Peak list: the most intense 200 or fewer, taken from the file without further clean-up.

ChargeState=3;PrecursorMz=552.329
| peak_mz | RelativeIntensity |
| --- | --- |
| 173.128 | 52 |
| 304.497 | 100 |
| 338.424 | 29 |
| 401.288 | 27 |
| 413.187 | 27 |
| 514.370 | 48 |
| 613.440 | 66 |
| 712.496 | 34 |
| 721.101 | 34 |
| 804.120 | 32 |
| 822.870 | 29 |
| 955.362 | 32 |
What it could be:
- TVETVEGGGLVVILLR 0.90
Mods: none | Chemical formula: C74H131N19O23 | Calculated monoisotopic mass: 1653.9665 Da | Intensity explained: 45% | From protein: RNA cytidine acetyltransferase (NAT10, Q9H0A0) | Organism: Homo sapiens | Observed mass: 1653.965 Da
Identified fragments: 173.128 a2 | 401.288 y3 | 514.370 y4 | 613.440 y5 | 712.496 y6

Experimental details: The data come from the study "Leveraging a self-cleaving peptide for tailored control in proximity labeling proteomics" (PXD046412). organism=Homo sapiens. The study tests a T2A self-cleaving peptide and a non-cleavable mutant as matched controls for TurboID proximity labeling, so that the protein of interest is present in both experimental and control setups. It is applied to find interactors of the glucocorticoid receptor and the SARS-CoV-2 nucleocapsid and NSP7 proteins in doxycycline-inducible human cells. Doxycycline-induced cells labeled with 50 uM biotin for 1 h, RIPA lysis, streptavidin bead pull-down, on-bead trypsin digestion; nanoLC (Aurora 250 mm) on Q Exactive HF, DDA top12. Recorded for this sample: material: cells; extract: streptavidin pull-down of biotinylated proteins. The digest was prepared with trypsin. The measurements were made on Q Exactive HF. The software merged each recognised isotope cluster into one peak at charge 1.